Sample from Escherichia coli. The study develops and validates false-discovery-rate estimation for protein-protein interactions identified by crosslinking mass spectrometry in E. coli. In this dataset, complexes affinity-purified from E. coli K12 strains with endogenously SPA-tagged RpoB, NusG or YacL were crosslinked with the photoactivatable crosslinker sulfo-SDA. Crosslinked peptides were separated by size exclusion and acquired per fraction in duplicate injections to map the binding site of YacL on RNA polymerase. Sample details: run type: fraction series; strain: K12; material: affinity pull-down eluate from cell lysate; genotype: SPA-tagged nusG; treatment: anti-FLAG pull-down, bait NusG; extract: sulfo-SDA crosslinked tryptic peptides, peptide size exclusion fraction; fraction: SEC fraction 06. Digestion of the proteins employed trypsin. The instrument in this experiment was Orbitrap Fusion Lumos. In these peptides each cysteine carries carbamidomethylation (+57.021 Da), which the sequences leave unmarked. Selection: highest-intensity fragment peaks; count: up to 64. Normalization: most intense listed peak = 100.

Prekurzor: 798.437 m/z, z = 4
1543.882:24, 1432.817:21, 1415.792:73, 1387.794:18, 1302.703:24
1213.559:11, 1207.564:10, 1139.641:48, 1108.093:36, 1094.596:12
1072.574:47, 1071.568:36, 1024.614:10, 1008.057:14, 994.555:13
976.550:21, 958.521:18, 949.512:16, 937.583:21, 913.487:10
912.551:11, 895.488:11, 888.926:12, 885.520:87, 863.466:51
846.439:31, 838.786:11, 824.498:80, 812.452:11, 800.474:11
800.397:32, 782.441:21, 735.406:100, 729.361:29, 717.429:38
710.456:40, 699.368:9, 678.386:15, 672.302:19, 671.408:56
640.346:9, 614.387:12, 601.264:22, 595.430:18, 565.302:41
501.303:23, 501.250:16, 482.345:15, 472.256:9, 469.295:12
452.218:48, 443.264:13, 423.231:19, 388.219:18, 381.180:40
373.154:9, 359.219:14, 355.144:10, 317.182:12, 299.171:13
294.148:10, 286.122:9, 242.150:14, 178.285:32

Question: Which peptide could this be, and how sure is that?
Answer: RVLLLDNLSDYIKPGMSVEAIQGIIASM(+15.99)K
How sure: 0.99
Could also be: none

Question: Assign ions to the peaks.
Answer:
| m/z | ion |
|---|---|
| 735.406 | y7 |
| 824.498 | b7 |
| 1415.792 | b12 |
| 671.408 | y7-CH4SO |
| 863.466 | y8 |
| 1139.641 | b10 |
| 452.218 | y4 |
| 1072.574 | b19++ |
| 565.302 | y5 |
| 710.456 | b6 |
| 381.180 | y3 |
| 1108.093 | b20++ |
| 846.439 | y8-NH3 |
| 1302.703 | b11 |
| 1543.882 | b13 |
| 501.303 | y5-CH4SO |
| 601.264 | int. PGMSVE |
| 782.441 | parent-CH4SO++++ |
| 937.583 | b8 |
| 976.550 | y9 |
| 423.231 | y8-H2O++ |
| 388.219 | y4-CH4SO |
| 1387.794 | a12 |
| 958.521 | b17++ |
| 595.430 | b5 |
| 949.512 | b17-H2O++ |
| 482.345 | b4 |
| 678.386 | y6 |
| 1008.057 | b18++ |
| 242.150 | int. IQ |
| 299.171 | int. IQG |
| 614.387 | y6-CH4SO |
| 469.295 | b8++ |
| 317.182 | y3-CH4SO |
| 912.551 | y9-CH4SO |
| 812.452 | b14-NH3++ |
| 1024.614 | b9 |
| 294.148 | y2 |
| 286.122 | int. PGM |
| 373.154 | int. PGMS |

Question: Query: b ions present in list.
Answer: b4, b5, b6, b7, b8, b9, b10, b11, b12, b13, b17, b18, b19 and b20.

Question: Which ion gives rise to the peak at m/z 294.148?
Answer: Peak m/z 294.148 -> y2: the last 2 residues (MK), charge 1+.

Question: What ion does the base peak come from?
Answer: The annotation at m/z 735.406 is y7, which stands for the last 7 residues (GIIASMK), charge 1+.

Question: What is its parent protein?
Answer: Pole-localizer protein TmaR (tmaR, P0A8M8), residues 41 to 69.